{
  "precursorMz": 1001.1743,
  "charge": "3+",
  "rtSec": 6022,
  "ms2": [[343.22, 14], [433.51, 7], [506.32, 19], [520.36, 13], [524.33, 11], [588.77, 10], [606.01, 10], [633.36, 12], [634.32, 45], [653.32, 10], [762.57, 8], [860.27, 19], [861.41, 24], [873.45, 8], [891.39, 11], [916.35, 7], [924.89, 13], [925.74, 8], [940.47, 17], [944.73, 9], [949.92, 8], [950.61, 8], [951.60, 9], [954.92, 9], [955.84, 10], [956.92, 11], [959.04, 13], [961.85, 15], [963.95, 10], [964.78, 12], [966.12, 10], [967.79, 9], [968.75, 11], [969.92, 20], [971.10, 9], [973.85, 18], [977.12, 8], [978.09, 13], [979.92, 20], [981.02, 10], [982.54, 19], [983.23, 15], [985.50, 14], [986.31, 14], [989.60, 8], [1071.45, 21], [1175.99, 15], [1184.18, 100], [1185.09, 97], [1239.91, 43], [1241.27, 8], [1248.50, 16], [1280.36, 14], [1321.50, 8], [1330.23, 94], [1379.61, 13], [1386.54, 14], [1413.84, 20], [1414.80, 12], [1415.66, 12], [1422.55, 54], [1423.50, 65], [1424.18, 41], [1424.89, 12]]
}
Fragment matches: b1 = 343.22, y2 = 433.51, b2 = 506.32, y3 = 520.36, y7++ = 524.33, y8++ = 588.77, y4 = 633.36, b3 = 634.32, y9++ = 653.32, y5 = 762.57, b5 = 860.27, y13++ = 861.41, y6-H2O = 873.45, y6 = 891.39, b14++ = 978.09, y16++ = 1071.45, y18++ = 1184.18, y19++ = 1248.50, y20++ = 1330.23, b9 = 1379.61
Assignment: [+229.1629]-LYQPEYQEVSTEEQ[+0.9840]REEISGK[+229.1629] [high]
Modified residues: a TMT 6/10/11-plex tag on the N-terminus, deamidation on Q14 and a TMT 6/10/11-plex tag on K21
Chemical formula: C125[13C]8H207N29[15N]2O47
Mass error: +1.4 ppm
Explained intensity: 38%
Protein's organism: Homo sapiens
Precursor neutral mass: 3000.501 Da
Order not shown by the fragments: P4-E5, Y6-E8, S10-E12, G20-K21

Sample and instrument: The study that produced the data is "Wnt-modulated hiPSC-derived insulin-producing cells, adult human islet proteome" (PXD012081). Sample source (organism): Homo sapiens. Sample conditions: run type: fraction series; material: hiPSC-derived pancreatic endocrine cells and adult pancreatic islets (mixed in TMT pool); extract: basic pH reversed-phase peptide fraction. Proteolysis was carried out with trypsin. Precursors were fragmented using CID; instrument: Orbitrap Fusion. Low-resolution MS/MS; allow 0.5 m/z on fragment masses.